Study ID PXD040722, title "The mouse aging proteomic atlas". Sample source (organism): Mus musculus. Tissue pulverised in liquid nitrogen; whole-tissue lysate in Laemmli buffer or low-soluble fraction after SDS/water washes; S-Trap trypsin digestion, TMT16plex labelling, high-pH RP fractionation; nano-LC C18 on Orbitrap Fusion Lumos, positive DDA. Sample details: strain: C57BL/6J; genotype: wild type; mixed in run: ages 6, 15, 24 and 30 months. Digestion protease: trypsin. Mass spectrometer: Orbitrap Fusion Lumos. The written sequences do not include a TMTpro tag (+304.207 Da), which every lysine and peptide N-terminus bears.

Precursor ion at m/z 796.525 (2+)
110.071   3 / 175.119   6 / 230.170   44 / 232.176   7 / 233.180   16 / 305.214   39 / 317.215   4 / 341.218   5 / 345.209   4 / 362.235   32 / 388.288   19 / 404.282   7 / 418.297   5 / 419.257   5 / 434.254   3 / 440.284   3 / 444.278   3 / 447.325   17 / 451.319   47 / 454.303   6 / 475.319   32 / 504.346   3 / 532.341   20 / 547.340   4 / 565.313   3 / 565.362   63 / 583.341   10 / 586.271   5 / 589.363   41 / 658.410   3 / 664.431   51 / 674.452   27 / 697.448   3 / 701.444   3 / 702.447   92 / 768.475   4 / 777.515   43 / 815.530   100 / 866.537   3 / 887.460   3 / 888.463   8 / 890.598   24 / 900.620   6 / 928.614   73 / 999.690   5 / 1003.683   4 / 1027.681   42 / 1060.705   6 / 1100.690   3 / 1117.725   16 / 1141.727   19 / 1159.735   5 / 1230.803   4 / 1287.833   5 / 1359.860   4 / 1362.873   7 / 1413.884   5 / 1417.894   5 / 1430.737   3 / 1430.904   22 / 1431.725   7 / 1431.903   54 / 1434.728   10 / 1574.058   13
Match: GLGGLILVNK (prob. 0.99)
Modifications: only the fixed ones
Molecular formula: C61[13C]14H132N14[15N]4O18
Intensity explained: 72%
Cleavages seen: 9 of 9
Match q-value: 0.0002
Protein match: Isoaspartyl peptidase/L-asparaginase (Asrgl1, Q8C0M9)
Residues: 278-287
Species: Mus musculus
Stretches of unproven order: none
Marked peaks: {"451.319": "y1", "565.362": "y2", "664.431": "y3", "777.515": "y4", "890.598": "y5", "1003.683": "y6", "1060.705": "y7", "1117.725": "y8", "1230.803": "y9", "362.235": "b1", "475.319": "b2", "532.341": "b3", "589.363": "b4", "702.447": "b5", "815.530": "b6", "928.614": "b7", "1027.681": "b8", "1141.727": "b9", "1100.690": "y8-NH3", "447.325": "a2", "504.346": "a3", "674.452": "a5", "900.620": "a7", "999.690": "a8", "341.218": "int(LGGL)", "440.284": "int(ILVN)", "305.214": "tag ion"}